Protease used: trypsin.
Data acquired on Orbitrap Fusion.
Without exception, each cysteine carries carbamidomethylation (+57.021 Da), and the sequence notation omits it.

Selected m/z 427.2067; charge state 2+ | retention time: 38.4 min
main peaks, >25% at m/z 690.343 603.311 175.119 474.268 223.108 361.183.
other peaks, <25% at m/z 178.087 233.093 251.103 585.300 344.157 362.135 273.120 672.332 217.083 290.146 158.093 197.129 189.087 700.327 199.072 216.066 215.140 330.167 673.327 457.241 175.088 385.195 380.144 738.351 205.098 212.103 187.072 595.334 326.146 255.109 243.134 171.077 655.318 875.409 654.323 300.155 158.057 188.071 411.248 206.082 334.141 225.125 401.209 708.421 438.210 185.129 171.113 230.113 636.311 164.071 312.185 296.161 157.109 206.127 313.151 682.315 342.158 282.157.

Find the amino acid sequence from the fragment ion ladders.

The precursor ion at m/z 427.2067 carries charge 2+, so its neutral mass is 852.399 Da.

From the C-terminus, the y series, with water plus one proton (19.018) as its origin:
y1 175.119: +156.101 = R
y2 290.146: +115.027 = D
y3 361.183: +71.037 = A
y4 474.268: +113.085 = L/I
y5 603.311: +129.043 = E
y6 690.343: +87.032 = S
The gap from the last y ion to the whole peptide (MH+) is 163.06, which corresponds to Y

Starting from a proton (1.007), the b series reads from the N-terminus:
b2 251.103: +250.096 = tentatively S + Y, order unknown
b3 380.144: +129.041 = E

The peptide in the match is YSEIADR, at 852.398 Da by calculation. The steps do not tell L from I, so the letters chosen there are not shown by the ladders.

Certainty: very high, 99%
Assigned peaks: 157.109 [y1-H2O], 158.093 [y1-NH3], 175.119 [y1], 185.129 [int IA], 187.072 [int AD], 189.087 [int SE-CO], 199.072 [int SE-H2O], 215.140 [int EI-CO], 217.083 [int SE], 223.108 [a2], 225.125 [int EI-H2O], 233.093 [b2-H2O], 243.134 [int EI], 251.103 [b2], 273.120 [y2-NH3], 290.146 [y2], 300.155 [int IAD], 330.167 [int SEI], 344.157 [y3-NH3], 361.183 [y3], 362.135 [b3-H2O], 380.144 [b3], 457.241 [y4-NH3], 474.268 [y4], 585.300 [y5-H2O], 603.311 [y5], 672.332 [y6-H2O], 690.343 [y6]